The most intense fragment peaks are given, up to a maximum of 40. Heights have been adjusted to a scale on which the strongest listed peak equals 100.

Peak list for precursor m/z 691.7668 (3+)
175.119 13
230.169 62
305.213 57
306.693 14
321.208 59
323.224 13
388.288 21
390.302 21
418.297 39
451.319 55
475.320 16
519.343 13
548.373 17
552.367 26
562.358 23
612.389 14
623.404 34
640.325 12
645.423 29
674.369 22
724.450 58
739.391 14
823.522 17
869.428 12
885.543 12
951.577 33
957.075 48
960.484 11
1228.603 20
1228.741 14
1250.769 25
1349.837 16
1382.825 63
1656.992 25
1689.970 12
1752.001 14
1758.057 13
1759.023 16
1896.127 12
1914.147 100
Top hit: (+304.21)-ITGK(+304.21)NQVTATK(+304.21)
ID confidence: 99%
Modified residues: a TMTpro tag on the N-terminus, a TMTpro tag on K4 and a TMTpro tag on K11 | Elemental formula: C73[13C]21H164N18[15N]6O26 | Mass error: +0.5 ppm | Share of listed intensity explained: 38% | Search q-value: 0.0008 | Organism: Mus musculus | Precursor neutral mass: 2072.279 Da
Fragment annotation: [(305.213, "intact tag"), (390.302, "a1"), (418.297, "b1"), (451.319, "y1"), (519.343, "b2"), (548.373, "a3"), (552.367, "y2"), (623.404, "y3"), (724.450, "y4"), (823.522, "y5"), (951.577, "y6"), (1250.769, "b6"), (1349.837, "b7")]

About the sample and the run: In terms of species, the sample is from Mus musculus. Sample details: strain: C57BL/6J; genotype: wild type; mixed in run: ages 6, 15, 24 and 30 months. Peptides were produced with trypsin as the protease. Spectra were acquired on Orbitrap Fusion Lumos.